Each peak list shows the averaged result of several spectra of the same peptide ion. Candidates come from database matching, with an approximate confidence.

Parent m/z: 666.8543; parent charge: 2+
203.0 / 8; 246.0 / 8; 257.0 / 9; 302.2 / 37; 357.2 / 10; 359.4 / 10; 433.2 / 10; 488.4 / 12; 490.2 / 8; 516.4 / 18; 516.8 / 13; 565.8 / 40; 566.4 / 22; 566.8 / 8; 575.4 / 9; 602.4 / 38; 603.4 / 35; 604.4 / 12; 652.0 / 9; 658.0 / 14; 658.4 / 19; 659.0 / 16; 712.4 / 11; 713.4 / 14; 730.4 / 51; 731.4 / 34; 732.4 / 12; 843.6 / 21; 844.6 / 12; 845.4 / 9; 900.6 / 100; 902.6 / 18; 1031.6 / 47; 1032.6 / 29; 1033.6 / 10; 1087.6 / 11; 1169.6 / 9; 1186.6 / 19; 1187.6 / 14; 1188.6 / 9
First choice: MAVMGIQNEIVK, probability 0.99
Explained intensity: 67%
Fragment ions: y3 at 359.4; y4 at 488.4; y5 at 602.4; y6 at 730.4; y7 at 843.6; y8 at 900.6; y9 at 1031.6; y9²⁺ at 516.4; y10²⁺ at 565.8; b2 at 203.0; b3 at 302.2; b4 at 433.2; b5 at 490.2; b10 at 1087.6; b11 at 1186.6; y6-H2O at 712.4; b11-NH3 at 1169.6; b7-H2O or y6-NH3 at 713.4; precursor-H2O²⁺ at 658.0; y7 M+1 at 844.6; y9 M+1 at 1032.6; b11 M+1 at 1187.6

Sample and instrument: The sample derives from Danio rerio. Spectra were acquired by CID fragmentation. Fragments were measured at unit resolution, so match them within 0.5 m/z.